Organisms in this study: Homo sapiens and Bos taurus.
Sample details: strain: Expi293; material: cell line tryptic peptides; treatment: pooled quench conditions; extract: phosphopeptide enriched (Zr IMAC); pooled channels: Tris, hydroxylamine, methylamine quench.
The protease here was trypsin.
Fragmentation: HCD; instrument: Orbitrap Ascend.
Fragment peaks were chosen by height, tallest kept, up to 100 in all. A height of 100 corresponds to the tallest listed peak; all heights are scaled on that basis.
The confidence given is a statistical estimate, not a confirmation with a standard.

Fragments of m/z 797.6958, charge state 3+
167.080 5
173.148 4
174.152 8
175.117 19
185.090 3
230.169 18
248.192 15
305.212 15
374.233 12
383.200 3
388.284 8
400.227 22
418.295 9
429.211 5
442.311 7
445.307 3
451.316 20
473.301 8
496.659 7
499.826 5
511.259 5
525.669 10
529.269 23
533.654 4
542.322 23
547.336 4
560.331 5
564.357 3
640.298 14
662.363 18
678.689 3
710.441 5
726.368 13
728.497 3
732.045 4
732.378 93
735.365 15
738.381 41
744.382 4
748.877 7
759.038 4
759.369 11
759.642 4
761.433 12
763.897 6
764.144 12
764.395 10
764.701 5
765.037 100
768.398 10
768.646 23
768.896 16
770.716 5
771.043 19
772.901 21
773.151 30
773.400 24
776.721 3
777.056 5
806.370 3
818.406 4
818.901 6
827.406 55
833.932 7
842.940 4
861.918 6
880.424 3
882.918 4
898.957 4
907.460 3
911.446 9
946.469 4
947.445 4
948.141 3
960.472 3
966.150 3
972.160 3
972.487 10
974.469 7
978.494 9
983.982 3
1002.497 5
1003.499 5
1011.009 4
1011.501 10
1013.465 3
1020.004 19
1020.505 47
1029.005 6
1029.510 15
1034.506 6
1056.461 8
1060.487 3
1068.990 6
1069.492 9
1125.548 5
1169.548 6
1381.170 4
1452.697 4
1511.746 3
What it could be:
1. [TMTpro]-S[Phospho]VS[Phospho]PSPSVLSEGRDEPQR, probability 70%
2. [TMTpro]-S[Phospho]VSPS[Phospho]PSVLSEGRDEPQR, probability 20%
Positional isomers that this scan does not fully resolve.
Taxon: Homo sapiens; Observed mass: 2390.066 Da
Peak annotations under the best match: 175.12: y_1, 400.23: y_3, 529.27: y_4, 429.21: y_7^2+, 735.37: y_13^2+, 827.41: y_15^2+, 383.20: y_3-17, 511.26: y_4-18, 1056.46: y_9-17, 1169.55: y_10-17, 1452.70: y_13-17, 818.41: y_15-18^2+, 861.92: y_16-98^2+, 911.45: y_17-98^2+, 473.30: b_2-98, 640.30: b_3-98, 882.92: b_14-98^2+, 947.45: b_15-98^2+, 765.04: precursor-98^3+, 305.21: tag ion, 818.90: y_15-18^2+ isotope